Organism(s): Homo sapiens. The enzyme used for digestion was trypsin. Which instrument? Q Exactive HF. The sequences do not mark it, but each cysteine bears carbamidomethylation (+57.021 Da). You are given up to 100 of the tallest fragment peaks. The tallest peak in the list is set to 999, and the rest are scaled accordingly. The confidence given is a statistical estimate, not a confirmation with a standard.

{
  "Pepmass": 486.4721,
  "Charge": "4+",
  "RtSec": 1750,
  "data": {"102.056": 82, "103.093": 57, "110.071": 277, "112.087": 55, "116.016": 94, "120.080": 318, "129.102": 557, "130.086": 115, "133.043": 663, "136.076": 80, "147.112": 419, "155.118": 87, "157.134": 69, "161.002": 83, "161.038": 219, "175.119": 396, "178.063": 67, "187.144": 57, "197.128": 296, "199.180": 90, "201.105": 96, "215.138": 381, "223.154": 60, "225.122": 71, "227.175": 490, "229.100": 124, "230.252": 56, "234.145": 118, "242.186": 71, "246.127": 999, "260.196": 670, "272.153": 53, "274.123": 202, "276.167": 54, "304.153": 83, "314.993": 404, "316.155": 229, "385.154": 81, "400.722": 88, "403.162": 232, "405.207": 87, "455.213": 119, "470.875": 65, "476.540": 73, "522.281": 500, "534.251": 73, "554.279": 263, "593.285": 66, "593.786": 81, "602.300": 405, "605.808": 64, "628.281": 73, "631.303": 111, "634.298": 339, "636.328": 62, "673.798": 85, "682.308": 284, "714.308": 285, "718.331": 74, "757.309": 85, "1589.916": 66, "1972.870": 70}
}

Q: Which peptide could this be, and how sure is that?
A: CIELCCGSVKEM[Oxidation]RER
Certainty: very high

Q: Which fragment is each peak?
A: imm. E = 102.056, imm. R-NH3 = 112.087, a1 = 133.043, y1 = 175.119, a2 = 246.127, y4-CH4SO++ = 272.153, b2 = 274.123, y4++ = 304.153, b3-H2O = 385.154, b3 = 403.162, y11+++ = 476.540, y9-CH4SO++ = 522.281, y9++ = 554.279, y10-CH4SO++ = 602.300, y10++ = 634.298, y11-CH4SO++ = 682.308, y11++ = 714.308, y5-H2O = 718.331